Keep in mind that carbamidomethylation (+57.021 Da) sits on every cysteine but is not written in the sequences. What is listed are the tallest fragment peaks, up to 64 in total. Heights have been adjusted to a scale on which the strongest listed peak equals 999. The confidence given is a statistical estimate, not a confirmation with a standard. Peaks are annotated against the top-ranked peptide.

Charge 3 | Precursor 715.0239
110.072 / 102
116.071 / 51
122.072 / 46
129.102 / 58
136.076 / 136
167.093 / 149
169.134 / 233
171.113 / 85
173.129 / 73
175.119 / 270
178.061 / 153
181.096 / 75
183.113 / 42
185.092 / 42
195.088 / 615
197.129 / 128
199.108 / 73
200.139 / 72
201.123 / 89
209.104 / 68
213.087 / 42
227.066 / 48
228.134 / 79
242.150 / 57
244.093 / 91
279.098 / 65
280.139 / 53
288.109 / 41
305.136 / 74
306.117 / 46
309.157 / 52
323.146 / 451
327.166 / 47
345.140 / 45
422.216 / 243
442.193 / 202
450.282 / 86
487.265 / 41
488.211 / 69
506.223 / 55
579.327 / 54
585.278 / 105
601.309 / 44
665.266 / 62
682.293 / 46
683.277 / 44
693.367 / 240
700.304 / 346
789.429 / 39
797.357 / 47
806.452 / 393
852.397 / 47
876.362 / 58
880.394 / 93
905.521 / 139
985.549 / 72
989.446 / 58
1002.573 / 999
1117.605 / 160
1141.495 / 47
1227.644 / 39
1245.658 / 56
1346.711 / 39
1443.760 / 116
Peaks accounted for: 175.119 [y1]; 450.282 [y3]; 579.327 [y4]; 693.367 [y5]; 806.452 [y6]; 905.521 [y7]; 1002.573 [y8]; 1117.605 [y9]; 1245.658 [y10]; 1346.711 [y11]; 1443.760 [y12]; 195.088 [b2]; 323.146 [b3]; 422.216 [b4]; 585.278 [b5]; 700.304 [b6]; 797.357 [b7]; 1141.495 [b10]; 789.429 [y6-NH3]; 985.549 [y8-NH3]; 1227.644 [y10-H2O]; 305.136 [b3-H2O]; 306.117 [b3-NH3]; 682.293 [b6-H2O]; 683.277 [b6-NH3]; 880.394 [b8-H2O]; 167.093 [a2]; 169.134 [internal-PV-CO]; 171.113 [internal-PT-CO]; 181.096 [internal-PT-H2O]; 185.092 [internal-DP-CO]; 197.129 [internal-PV]; 199.108 [internal-PT]; 200.139 [internal-QV-CO]; 213.087 [internal-DP]; 228.134 [internal-QV]; 244.093 [internal-QD]; 279.098 [internal-YD]; 309.157 [internal-PTQ-H2O]; 327.166 [internal-PTQ]; 345.140 [internal-TQD]; 442.193 [internal-DPTQ]; 506.223 [internal-QVYD]; 110.072 [immonium H]; 136.076 [immonium Y]
Potential peptides:
#1 GHQVYDPTQDPVLNEFKR (99%)
Chemical formula: C95H143N27O30; Precursor error: +0.2 ppm; Explained intensity: 85%; Cleavages seen: 15 of 17; Precursor neutral mass: 2142.050 Da

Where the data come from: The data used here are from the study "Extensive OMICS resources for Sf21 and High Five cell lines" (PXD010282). The study covers Spodoptera frugiperda and Trichoplusia ni. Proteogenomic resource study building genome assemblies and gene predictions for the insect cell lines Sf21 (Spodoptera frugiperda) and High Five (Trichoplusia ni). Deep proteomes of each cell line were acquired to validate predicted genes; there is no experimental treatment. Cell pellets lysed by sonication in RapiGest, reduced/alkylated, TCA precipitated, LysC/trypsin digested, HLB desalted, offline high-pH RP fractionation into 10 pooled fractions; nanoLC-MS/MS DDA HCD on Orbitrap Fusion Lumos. Experimental condition: strain: Sf21; material: cells; extract: tryptic peptides, high pH reversed-phase prefractionated; method: MaxQuant Andromeda peak list, HCD FTMS. Peptides were generated by digestion with trypsin. Fragments with a clear isotope pattern were recalculated as singly charged ions.